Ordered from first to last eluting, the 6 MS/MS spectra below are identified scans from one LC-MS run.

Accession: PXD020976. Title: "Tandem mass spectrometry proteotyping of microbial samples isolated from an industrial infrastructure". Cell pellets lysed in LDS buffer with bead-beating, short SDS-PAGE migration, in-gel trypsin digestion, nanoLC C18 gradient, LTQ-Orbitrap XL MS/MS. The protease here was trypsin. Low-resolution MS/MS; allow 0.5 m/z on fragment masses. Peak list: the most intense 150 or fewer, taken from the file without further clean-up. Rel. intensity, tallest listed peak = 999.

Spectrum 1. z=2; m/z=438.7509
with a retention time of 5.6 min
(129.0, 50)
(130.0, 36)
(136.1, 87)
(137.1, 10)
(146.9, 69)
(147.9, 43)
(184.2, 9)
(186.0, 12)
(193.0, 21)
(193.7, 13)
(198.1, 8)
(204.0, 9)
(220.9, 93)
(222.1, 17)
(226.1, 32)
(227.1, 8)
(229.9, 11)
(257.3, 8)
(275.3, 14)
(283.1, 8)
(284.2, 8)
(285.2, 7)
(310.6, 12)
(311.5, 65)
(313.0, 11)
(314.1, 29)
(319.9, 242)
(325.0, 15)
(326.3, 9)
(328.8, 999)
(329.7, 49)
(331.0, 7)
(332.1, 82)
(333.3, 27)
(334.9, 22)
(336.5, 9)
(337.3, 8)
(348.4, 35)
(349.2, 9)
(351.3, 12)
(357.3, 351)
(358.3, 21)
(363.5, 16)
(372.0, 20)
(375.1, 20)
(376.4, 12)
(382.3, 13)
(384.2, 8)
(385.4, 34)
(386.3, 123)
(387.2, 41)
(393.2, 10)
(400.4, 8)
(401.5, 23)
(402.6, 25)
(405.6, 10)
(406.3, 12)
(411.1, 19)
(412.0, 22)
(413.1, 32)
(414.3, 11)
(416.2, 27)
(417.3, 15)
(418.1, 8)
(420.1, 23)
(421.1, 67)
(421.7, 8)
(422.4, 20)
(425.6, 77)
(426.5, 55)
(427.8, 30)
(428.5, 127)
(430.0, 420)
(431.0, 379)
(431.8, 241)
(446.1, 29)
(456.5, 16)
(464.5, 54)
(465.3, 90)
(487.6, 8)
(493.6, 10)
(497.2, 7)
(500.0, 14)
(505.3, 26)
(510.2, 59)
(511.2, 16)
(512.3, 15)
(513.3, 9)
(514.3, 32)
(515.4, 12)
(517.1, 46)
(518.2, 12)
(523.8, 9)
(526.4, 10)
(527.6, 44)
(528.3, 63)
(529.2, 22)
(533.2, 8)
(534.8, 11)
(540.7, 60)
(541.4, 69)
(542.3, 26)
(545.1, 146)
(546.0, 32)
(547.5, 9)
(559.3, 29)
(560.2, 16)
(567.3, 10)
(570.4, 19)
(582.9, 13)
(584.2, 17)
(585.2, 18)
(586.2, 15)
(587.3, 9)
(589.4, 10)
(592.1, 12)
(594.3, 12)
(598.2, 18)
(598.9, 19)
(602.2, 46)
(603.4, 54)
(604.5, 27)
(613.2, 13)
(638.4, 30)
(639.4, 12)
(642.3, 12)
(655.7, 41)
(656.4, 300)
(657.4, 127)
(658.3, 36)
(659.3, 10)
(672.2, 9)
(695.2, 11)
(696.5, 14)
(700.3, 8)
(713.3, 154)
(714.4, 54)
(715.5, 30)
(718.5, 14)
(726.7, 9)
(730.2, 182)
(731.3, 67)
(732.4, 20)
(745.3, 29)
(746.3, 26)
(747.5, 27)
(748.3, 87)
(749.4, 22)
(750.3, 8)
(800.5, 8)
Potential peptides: {"YGPQVGKK": 0.99}
Modifications: none; Formula: C40H65N11O11; Cleavages seen: 6 of 7; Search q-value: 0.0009; Residues whose order the peaks leave open: P3-Q4
Interpreted peaks: 146.9 [y1], 332.1 [y3], 656.4 [y6], 328.8 [y6++], 713.3 [y7], 357.3 [y7++], 220.9 [b2], 446.1 [b4], 545.1 [b5], 602.2 [b6], 730.2 [b7], 129.0 [y1-H2O], 193.0 [a2], 517.1 [a5], 430.0 [prec-H2O++], 546.0 [b5 13C], 657.4 [y6 13C], 714.4 [y7 13C], 731.3 [b7 13C]

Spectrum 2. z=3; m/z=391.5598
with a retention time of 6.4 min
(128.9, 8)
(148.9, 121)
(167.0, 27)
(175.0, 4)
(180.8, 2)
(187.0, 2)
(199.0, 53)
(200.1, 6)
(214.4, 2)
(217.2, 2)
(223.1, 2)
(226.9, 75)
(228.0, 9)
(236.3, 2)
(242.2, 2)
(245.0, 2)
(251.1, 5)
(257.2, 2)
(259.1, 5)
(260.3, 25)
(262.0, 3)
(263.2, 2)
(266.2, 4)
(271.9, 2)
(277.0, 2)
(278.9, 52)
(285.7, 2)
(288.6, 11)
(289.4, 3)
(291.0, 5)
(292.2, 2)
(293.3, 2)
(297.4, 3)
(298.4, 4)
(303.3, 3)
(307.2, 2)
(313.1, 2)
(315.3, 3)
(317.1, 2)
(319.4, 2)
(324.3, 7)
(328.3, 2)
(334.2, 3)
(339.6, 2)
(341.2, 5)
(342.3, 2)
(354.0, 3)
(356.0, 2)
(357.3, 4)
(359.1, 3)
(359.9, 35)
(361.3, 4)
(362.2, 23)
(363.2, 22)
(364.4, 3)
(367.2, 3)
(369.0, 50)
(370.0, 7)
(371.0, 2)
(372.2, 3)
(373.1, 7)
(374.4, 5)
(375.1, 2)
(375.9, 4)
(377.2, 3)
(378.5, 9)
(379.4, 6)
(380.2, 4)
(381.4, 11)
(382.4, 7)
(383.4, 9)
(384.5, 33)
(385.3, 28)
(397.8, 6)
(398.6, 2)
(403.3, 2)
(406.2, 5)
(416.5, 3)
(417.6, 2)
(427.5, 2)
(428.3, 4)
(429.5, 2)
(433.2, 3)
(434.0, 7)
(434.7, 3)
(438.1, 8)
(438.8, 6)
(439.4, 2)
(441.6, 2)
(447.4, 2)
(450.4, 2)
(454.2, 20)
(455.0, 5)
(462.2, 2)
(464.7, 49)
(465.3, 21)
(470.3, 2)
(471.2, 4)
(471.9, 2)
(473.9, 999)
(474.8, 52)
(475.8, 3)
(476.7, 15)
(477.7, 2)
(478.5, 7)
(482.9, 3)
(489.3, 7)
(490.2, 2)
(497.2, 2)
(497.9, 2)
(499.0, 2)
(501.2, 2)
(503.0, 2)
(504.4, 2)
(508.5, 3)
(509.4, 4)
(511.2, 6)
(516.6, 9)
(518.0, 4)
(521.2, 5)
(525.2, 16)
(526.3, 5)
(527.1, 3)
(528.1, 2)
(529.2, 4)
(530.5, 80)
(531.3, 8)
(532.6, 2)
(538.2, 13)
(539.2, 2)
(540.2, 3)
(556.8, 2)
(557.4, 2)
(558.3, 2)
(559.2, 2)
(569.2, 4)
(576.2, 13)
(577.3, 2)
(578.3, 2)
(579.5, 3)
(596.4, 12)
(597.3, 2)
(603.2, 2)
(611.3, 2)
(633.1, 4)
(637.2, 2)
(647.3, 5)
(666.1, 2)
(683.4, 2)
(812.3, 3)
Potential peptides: {"IIANKDGVASGK": 0.90}
Modifications: none; Formula: C50H89N15O17; Cleavages seen: 3 of 11; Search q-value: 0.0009; Residues whose order the peaks leave open: A3-V8, A9-K12
Interpreted peaks: 362.2 [y4], 473.9 [y10++], 530.5 [y11++], 464.7 [y10-H2O++]

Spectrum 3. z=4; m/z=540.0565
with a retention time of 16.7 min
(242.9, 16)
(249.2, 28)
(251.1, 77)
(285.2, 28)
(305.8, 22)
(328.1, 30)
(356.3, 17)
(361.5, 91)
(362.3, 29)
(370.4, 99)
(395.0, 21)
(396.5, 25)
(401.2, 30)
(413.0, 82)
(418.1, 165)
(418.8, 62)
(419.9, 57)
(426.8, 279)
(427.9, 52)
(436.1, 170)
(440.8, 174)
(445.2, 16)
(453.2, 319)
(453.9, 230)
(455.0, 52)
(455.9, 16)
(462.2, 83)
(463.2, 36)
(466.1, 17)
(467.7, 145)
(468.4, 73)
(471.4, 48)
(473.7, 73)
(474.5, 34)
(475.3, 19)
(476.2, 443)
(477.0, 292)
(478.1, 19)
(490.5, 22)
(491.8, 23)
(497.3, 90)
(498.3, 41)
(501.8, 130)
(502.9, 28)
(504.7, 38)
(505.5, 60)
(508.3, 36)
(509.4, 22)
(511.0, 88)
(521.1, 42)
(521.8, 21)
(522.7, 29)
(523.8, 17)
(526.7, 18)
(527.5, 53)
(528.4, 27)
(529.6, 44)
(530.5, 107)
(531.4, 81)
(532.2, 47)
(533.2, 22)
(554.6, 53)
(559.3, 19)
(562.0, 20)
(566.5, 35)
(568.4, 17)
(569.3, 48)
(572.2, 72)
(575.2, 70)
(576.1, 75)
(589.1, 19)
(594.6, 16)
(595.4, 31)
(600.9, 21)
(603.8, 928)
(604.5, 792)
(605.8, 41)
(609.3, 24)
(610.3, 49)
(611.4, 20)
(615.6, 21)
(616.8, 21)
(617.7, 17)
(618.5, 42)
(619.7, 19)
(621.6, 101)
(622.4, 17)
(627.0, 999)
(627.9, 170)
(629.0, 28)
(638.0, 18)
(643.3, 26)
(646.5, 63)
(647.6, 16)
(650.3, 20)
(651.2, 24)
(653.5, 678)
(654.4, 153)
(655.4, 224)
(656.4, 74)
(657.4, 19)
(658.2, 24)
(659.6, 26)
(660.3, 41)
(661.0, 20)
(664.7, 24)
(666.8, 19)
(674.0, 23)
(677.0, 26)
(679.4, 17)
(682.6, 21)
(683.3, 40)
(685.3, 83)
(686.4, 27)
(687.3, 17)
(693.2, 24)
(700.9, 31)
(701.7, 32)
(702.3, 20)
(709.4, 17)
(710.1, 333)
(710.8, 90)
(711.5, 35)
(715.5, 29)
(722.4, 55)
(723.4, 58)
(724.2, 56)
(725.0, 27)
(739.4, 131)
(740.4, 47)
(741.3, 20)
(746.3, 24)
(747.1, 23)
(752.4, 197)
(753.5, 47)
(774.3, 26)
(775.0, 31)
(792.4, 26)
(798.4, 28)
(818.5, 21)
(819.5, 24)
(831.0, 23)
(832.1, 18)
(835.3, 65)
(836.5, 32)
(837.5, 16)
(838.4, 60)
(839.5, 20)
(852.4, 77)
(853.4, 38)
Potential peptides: {"KRPDIEIVGEDLHPLAQVK": 0.99}
Modifications: none; Formula: C96H161N27O29; Cleavages seen: 10 of 18; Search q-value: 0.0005; Residues whose order the peaks leave open: K1-R2, P3-D4, G9-E10, P14-K19
Interpreted peaks: 655.4 [y6], 792.4 [y7], 453.2 [y8++], 511.0 [y9++], 603.8 [y11++], 653.5 [y12++], 436.1 [y12+++], 710.1 [y13++], 285.2 [b2], 497.3 [b4], 610.3 [b5], 739.4 [b6], 370.4 [b6++], 852.4 [b7], 426.8 [b7++], 476.2 [b8++], 627.0 [b11++], 752.4 [b13++], 501.8 [b13+++ or y9-H2O++], 498.3 [b4 13C], 611.4 [b5 13C], 656.4 [y6 13C], 740.4 [b6 13C], 853.4 [b7 13C]

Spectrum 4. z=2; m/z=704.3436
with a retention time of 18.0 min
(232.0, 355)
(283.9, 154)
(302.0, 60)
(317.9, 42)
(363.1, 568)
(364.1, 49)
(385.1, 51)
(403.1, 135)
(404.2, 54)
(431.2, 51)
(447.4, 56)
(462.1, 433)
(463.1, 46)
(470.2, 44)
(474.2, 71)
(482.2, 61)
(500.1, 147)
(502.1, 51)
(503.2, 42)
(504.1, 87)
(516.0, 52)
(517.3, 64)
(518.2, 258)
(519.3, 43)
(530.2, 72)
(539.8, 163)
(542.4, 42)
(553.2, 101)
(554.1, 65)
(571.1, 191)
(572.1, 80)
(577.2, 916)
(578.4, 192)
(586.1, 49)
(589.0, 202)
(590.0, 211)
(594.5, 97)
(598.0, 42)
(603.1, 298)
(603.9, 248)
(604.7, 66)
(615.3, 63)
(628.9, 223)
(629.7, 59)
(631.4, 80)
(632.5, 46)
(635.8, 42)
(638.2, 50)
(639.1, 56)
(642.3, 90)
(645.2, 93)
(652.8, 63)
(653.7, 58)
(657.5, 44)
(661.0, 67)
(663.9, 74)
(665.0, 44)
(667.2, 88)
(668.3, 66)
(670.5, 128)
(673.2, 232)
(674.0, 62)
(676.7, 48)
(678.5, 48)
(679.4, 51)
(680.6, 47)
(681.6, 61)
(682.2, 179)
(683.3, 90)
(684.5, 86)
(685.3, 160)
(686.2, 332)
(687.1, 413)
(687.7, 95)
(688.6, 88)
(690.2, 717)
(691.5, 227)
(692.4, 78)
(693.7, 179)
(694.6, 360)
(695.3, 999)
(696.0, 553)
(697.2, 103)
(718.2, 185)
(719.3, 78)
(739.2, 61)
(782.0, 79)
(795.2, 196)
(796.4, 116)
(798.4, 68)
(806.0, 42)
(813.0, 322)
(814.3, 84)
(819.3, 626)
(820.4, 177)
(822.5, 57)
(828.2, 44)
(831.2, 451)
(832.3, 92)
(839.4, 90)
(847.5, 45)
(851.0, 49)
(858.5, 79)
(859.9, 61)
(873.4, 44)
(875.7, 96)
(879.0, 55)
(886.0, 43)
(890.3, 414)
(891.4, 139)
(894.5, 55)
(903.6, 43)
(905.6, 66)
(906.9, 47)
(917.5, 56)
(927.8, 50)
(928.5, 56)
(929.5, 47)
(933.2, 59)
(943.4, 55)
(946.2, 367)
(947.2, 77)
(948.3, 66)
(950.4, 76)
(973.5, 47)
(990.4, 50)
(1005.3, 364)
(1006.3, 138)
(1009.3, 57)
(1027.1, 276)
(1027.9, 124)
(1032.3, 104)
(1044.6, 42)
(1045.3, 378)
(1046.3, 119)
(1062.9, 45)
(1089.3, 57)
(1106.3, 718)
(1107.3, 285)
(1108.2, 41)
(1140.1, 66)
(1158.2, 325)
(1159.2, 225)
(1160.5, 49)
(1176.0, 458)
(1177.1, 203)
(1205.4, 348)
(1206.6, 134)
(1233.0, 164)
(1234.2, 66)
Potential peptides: {"TTVTDAEIDVMGR": 0.99}
Modifications: none; Formula: C57H98N16O23S; Cleavages seen: 10 of 12; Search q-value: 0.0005; Residues whose order the peaks leave open: G12-R13
Interpreted peaks: 232.0 [y2], 363.1 [y3], 462.1 [y4], 577.2 [y5], 690.2 [y6], 819.3 [y7], 890.3 [y8], 1005.3 [y9], 1106.3 [y10], 1205.4 [y11], 603.1 [y11++], 302.0 [b3], 403.1 [b4], 518.2 [b5], 589.0 [b6], 718.2 [b7], 831.2 [b8], 946.2 [b9], 1045.3 [b10], 673.2 [y6-NH3], 283.9 [b3-H2O], 385.1 [b4-H2O], 500.1 [b5-H2O], 571.1 [b6-H2O], 695.3 [prec-H2O++], 364.1 [y3 13C], 463.1 [y4 13C], 519.3 [b5 13C], 572.1 [b6-H2O 13C], 719.3 [b7 13C], 820.4 [y7 13C], 832.3 [b8 13C], 891.4 [y8 13C], 947.2 [b9 13C], 1006.3 [y9 13C], 1046.3 [b10 13C], 1107.3 [y10 13C], 1206.6 [y11 13C]

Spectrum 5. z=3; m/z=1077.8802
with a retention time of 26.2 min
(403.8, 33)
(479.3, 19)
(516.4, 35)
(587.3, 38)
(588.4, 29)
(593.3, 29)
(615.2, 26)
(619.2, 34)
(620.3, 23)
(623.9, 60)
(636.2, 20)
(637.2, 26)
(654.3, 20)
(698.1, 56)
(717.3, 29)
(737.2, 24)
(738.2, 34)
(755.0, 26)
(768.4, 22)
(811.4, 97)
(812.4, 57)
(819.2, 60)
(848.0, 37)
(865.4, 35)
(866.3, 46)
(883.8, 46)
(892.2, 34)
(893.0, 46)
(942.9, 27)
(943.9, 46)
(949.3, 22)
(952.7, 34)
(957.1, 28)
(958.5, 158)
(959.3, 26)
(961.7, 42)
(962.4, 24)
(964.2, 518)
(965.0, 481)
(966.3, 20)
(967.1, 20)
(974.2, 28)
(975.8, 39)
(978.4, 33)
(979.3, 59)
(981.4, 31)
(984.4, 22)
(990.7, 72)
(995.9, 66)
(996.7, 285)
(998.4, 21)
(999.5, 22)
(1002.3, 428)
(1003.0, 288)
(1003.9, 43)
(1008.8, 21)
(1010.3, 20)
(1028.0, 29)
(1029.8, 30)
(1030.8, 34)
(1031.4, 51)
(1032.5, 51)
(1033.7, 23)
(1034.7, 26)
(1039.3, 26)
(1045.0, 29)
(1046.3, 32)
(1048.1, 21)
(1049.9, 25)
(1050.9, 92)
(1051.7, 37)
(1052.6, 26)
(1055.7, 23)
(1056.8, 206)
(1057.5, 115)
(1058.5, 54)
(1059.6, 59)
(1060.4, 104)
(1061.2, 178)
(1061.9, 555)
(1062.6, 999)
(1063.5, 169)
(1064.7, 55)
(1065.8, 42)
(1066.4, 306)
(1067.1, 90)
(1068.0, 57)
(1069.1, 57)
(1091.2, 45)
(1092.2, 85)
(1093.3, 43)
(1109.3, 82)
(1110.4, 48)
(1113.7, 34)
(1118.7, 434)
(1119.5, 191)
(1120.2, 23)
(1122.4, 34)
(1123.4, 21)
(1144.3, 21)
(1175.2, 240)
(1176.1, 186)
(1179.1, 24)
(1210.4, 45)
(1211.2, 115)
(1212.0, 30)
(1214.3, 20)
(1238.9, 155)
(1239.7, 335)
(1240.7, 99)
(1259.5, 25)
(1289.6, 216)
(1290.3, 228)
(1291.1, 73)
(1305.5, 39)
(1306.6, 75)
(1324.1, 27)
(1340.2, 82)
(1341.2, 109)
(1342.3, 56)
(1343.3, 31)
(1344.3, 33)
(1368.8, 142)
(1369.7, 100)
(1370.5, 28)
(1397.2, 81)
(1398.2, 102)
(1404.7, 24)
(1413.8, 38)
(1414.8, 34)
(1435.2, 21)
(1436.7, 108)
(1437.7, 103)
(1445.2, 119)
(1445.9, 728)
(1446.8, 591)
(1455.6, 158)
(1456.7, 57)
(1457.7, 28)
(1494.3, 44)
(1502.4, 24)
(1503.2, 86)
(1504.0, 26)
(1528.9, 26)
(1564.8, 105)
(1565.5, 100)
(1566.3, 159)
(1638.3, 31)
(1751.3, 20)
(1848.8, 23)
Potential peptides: {"LNNPGGTTGALIPLEFGWM(ox)PTIEGRPGTYR": 0.98}
Modifications: oxidation on M19; Formula: C145H223N39O43S; Cleavages seen: 9 of 29; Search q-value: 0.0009; Residues whose order the peaks leave open: L1-N2, P4-G6, T8-A10, P13-L14, E15-R25, P26-R30
Interpreted peaks: 593.3 [y5], 957.1 [y16++], 1061.9 [y18++], 1118.7 [y19++], 1175.2 [y20++], 1289.6 [y23++], 1340.2 [y24++], 1445.9 [y27++], 964.2 [y27+++], 1503.2 [y28++], 1002.3 [y28+++], 654.3 [b7], 1368.8 [y25++ or b26++], 1397.2 [y26++ or b27++]

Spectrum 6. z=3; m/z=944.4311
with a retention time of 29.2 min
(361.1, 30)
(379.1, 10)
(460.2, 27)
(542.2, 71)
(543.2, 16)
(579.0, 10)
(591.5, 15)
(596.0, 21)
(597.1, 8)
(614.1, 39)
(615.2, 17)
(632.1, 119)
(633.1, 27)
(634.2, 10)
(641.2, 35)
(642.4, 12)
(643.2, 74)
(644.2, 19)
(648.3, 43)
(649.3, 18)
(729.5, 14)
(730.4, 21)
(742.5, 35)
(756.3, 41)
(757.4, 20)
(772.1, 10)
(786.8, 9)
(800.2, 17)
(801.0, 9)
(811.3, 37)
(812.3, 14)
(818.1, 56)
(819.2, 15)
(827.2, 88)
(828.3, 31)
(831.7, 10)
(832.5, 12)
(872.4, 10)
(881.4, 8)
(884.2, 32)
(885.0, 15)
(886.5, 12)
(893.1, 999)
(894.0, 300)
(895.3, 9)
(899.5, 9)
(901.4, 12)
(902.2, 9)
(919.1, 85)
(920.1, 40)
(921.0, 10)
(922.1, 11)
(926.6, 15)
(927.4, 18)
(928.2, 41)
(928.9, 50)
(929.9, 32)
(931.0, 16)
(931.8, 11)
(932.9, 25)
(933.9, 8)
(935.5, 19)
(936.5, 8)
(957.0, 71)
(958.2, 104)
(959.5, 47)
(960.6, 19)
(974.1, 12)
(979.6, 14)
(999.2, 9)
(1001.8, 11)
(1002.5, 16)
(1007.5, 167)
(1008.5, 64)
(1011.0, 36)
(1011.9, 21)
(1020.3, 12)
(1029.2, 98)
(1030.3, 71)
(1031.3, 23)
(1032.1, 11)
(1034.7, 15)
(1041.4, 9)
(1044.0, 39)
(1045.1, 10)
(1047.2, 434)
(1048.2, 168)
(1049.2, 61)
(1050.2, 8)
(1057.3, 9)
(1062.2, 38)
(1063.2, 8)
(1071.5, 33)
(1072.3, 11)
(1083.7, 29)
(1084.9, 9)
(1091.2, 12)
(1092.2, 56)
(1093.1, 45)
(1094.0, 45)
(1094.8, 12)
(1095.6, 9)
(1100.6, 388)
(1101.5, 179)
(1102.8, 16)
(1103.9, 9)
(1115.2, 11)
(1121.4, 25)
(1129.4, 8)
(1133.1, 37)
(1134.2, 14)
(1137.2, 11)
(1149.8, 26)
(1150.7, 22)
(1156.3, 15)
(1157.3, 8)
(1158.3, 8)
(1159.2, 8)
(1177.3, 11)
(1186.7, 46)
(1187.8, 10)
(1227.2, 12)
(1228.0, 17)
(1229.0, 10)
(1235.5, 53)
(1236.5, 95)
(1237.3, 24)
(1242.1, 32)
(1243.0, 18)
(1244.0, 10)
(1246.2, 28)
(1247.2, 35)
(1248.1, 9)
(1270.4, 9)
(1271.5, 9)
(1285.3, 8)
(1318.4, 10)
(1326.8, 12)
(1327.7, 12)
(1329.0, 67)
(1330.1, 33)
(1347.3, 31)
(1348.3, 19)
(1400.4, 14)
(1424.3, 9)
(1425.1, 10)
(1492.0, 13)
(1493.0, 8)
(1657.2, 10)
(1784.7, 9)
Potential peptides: {"TSQDTVWTQPDDSQGNIFYGMVWR": 0.99}
Modifications: none; Formula: C125H179N33O41S; Cleavages seen: 10 of 23; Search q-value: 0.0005; Residues whose order the peaks leave open: T1-T5, P10-N16, Y19-V22
Interpreted peaks: 811.3 [y6], 958.2 [y7], 1071.5 [y8], 893.1 [y15++], 1007.5 [y17++], 1100.6 [y18++], 1149.8 [y19++], 632.1 [b6], 818.1 [b7], 919.1 [b8], 1047.2 [b9], 1236.5 [b22++], 1329.0 [b23++], 614.1 [b6-H2O], 1029.2 [b9-H2O], 928.2 [b17-H2O++], 615.2 [b6-H2O 13C], 633.1 [b6 13C], 812.3 [y6 13C], 819.2 [b7 13C], 920.1 [b8 13C], 1048.2 [b9 13C], 1072.3 [y8 13C]